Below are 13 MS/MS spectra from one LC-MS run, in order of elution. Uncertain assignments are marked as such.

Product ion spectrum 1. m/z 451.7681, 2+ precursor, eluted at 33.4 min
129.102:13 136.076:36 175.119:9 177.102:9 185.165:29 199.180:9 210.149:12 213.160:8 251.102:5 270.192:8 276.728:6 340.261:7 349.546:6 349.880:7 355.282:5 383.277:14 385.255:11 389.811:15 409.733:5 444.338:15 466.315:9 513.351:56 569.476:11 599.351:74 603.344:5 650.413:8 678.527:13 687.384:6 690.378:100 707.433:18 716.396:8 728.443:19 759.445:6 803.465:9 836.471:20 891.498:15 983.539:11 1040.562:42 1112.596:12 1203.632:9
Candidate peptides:
  VISSDLIR, probability 0.80
Assignments:
129.102 13 ?
136.076 36 ?
175.119 9 y1
177.102 9 ?
185.165 29 a2
199.180 9 ?
210.149 12 ?
213.160 8 b2
251.102 5 ?
270.192 8 ?
276.728 6 ?
340.261 7 ?
349.546 6 ?
349.880 7 ?
355.282 5 ?
383.277 14 ?
385.255 11 ?
389.811 15 ?
409.733 5 ?
444.338 15 ?
466.315 9 ?
513.351 56 ?
569.476 11 ?
599.351 74 ?
603.344 5 y5
650.413 8 ?
678.527 13 ?
687.384 6 ?
690.378 100 y6
707.433 18 ?
716.396 8 ?
728.443 19 ?
759.445 6 ?
803.465 9 y7
836.471 20 ?
891.498 15 ?
983.539 11 ?
1040.562 42 ?
1112.596 12 ?
1203.632 9 ?
Looks chimeric with: RILTDYGFEGHPLRK/4 at m/z 451.25, with 270.192 (b2); 383.277 (b3); 513.351 (y4); 599.351 (b5); 650.413 (y5); 707.433 (y6); 836.471 (y7); 983.539 (y8); 1040.562 (y9); 1203.632 (y10)

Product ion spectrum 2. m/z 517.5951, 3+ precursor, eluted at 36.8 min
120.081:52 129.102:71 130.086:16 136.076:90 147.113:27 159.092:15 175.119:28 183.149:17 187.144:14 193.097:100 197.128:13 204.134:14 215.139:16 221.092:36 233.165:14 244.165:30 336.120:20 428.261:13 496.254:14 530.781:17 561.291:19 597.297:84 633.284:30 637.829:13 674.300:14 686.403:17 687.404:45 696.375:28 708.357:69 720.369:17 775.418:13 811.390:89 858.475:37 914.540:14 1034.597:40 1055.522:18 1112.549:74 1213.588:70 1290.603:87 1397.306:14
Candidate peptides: none found

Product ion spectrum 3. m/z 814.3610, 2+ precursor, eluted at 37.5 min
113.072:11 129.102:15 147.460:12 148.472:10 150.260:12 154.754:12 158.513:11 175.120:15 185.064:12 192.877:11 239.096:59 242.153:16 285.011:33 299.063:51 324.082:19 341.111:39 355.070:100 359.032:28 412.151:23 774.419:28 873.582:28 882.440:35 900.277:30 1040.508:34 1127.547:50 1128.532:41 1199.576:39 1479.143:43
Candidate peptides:
  ENDAASSADISGFSTR, probability 0.85
Matched intensity: 24%
Species: Candida albicans
Assignments:
113.072 11 ?
129.102 15 ?
147.460 12 ?
148.472 10 ?
150.260 12 ?
154.754 12 ?
158.513 11 ?
175.120 15 y1
185.064 12 ?
192.877 11 ?
239.096 59 ?
242.153 16 ?
285.011 33 ?
299.063 51 ?
324.082 19 ?
341.111 39 b3-H2O
355.070 100 ?
359.032 28 ?
412.151 23 b4-H2O
774.419 28 ?
873.582 28 ?
882.440 35 y8
900.277 30 ?
1040.508 34 y10
1127.547 50 y11
1128.532 41 ?
1199.576 39 ?
1479.143 43 ?

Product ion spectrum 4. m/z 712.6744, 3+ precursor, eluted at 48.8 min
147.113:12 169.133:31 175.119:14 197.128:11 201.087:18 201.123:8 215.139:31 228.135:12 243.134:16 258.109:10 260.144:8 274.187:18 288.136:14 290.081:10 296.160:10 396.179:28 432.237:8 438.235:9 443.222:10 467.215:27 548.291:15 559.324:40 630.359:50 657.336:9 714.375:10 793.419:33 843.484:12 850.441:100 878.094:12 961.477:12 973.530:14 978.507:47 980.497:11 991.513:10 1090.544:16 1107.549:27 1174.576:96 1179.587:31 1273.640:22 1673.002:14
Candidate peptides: no confident match

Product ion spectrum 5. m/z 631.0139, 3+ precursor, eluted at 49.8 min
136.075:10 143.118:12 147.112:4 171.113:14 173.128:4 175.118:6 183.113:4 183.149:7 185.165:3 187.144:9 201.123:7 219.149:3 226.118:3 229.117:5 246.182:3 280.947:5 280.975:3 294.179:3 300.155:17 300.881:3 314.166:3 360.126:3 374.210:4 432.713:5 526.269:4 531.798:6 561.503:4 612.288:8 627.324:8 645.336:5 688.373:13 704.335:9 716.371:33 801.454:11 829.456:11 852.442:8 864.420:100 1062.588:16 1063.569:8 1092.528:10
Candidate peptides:
  RSSNLSAIPIYQSDLVK, probability 0.90
Matched intensity: 31%
Species: Candida albicans
Assignments:
136.075 10 imm. Y
143.118 12 ?
147.112 4 y1
171.113 14 ?
173.128 4 ?
175.118 6 ?
183.113 4 ?
183.149 7 ?
185.165 3 ?
187.144 9 ?
201.123 7 ?
219.149 3 ?
226.118 3 ?
229.117 5 ?
246.182 3 y2
280.947 5 ?
280.975 3 ?
294.179 3 ?
300.155 17 ?
300.881 3 ?
314.166 3 b6-H2O++
360.126 3 ?
374.210 4 int PIY
432.713 5 ?
526.269 4 ?
531.798 6 y9++
561.503 4 ?
612.288 8 ?
627.324 8 b6-H2O
645.336 5 b6
688.373 13 a7
704.335 9 ?
716.371 33 b7
801.454 11 ?
829.456 11 b8
852.442 8 y7
864.420 100 ?
1062.588 16 y9
1063.569 8 ?
1092.528 10 ?

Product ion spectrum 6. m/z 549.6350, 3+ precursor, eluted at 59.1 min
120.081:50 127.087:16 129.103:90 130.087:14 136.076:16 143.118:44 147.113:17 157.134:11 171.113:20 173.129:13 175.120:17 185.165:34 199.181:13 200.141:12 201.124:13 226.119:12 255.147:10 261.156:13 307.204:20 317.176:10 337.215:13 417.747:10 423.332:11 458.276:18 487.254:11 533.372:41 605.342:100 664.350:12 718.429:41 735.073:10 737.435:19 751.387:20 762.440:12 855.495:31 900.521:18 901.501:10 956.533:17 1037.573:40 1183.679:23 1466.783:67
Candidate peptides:
  IVSYFHDIALNLNK, probability 0.85
Matched intensity: 30%
Species: Candida albicans
Assignments:
120.081 50 imm. F
127.087 16 ?
129.103 90 y1-H2O
130.087 14 y1-NH3
136.076 16 imm. Y
143.118 44 ?
147.113 17 y1
157.134 11 ?
171.113 20 ?
173.129 13 ?
175.120 17 ?
185.165 34 a2
199.181 13 ?
200.141 12 ?
201.124 13 ?
226.119 12 ?
255.147 10 ?
261.156 13 y2
307.204 20 ?
317.176 10 ?
337.215 13 ?
417.747 10 ?
423.332 11 ?
458.276 18 ?
487.254 11 ?
533.372 41 ?
605.342 100 ?
664.350 12 ?
718.429 41 ?
735.073 10 ?
737.435 19 ?
751.387 20 ?
762.440 12 ?
855.495 31 ?
900.521 18 y8
901.501 10 ?
956.533 17 ?
1037.573 40 y9
1183.679 23 ?
1466.783 67 ?

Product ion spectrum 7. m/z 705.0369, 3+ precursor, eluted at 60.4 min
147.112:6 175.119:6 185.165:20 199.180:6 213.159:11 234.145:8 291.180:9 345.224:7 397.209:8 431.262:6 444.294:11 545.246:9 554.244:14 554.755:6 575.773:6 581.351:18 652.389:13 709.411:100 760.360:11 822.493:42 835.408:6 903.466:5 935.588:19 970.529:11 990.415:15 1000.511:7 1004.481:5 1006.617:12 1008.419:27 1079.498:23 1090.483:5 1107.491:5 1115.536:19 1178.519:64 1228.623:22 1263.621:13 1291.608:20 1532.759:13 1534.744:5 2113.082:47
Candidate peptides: unidentified

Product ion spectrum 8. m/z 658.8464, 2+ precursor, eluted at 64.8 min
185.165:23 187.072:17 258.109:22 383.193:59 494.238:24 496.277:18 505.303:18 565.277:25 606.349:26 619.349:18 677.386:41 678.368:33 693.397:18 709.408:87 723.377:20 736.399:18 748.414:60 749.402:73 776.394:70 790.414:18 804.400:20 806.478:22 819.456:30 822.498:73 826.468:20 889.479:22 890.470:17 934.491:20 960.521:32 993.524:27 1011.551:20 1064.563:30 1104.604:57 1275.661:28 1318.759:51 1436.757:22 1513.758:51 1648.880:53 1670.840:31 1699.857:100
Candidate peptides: no peptide assigned

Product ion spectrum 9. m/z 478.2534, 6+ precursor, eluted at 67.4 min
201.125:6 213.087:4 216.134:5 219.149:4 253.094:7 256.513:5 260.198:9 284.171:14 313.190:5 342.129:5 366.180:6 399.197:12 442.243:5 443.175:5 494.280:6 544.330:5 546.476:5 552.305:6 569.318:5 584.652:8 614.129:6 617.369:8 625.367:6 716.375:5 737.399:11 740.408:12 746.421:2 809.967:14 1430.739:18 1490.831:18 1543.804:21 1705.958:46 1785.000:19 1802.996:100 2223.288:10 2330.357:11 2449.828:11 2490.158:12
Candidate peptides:
  TPDELKQLSKEDLNKLEEEIIDHK, probability 0.60
Assignments:
201.125 6 ?
213.087 4 ?
216.134 5 ?
219.149 4 ?
253.094 7 ?
256.513 5 ?
260.198 9 ?
284.171 14 y2
313.190 5 y5++
342.129 5 ?
366.180 6 ?
399.197 12 y3
442.243 5 ?
443.175 5 b4
494.280 6 y12+++
544.330 5 ?
546.476 5 ?
552.305 6 ?
569.318 5 ?
584.652 8 ?
614.129 6 ?
617.369 8 ?
625.367 6 y5
716.375 5 ?
737.399 11 ?
740.408 12 ?
746.421 2 ?
809.967 14 ?
1430.739 18 ?
1490.831 18 ?
1543.804 21 ?
1705.958 46 ?
1785.000 19 ?
1802.996 100 ?
2223.288 10 ?
2330.357 11 ?
2449.828 11 ?
2490.158 12 ?

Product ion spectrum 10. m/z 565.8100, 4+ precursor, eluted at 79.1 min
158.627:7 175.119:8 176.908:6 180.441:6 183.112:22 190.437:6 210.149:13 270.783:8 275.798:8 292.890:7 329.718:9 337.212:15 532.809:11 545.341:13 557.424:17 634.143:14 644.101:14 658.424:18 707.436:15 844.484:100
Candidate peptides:
  EVDENLKIFNTIGEILEKR, probability 0.60
Assignments:
158.627 7 ?
175.119 8 y1
176.908 6 ?
180.441 6 ?
183.112 22 ?
190.437 6 ?
210.149 13 ?
270.783 8 ?
275.798 8 ?
292.890 7 ?
329.718 9 y5++
337.212 15 ?
532.809 11 ?
545.341 13 y4
557.424 17 ?
634.143 14 ?
644.101 14 ?
658.424 18 y5
707.436 15 ?
844.484 100 y7

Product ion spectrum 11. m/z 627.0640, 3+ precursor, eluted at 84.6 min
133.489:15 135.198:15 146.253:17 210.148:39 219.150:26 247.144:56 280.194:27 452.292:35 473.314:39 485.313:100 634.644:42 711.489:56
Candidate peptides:
  VFVLLIQNQLLLPLQK, probability 0.60
Assignments:
133.489 15 ?
135.198 15 ?
146.253 17 ?
210.148 39 ?
219.150 26 a2
247.144 56 b2
280.194 27 ?
452.292 35 ?
473.314 39 int FVLL
485.313 100 y4
634.644 42 ?
711.489 56 y6

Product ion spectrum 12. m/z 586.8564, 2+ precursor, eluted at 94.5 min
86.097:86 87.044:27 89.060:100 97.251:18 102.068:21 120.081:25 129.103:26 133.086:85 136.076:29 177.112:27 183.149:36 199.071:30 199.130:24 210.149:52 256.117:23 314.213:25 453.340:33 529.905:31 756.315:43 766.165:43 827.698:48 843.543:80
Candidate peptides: no peptide assigned

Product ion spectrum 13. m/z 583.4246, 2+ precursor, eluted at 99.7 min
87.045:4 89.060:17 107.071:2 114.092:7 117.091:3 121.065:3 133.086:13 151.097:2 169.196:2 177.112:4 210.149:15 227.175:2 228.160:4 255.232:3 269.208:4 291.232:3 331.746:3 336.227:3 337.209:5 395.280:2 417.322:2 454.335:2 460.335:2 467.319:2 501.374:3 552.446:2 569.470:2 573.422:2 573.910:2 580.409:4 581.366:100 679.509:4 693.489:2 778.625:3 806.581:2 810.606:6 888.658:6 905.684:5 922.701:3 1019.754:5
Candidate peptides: no confident match

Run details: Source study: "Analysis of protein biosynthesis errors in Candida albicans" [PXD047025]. The sample under study is from Candida albicans. Sample conditions: strain: T0; genotype: wild type; material: cells; medium: YPD; time: exponential phase (OD 1.0-1.5). Cleavage enzyme: trypsin. Acquired on Q Exactive.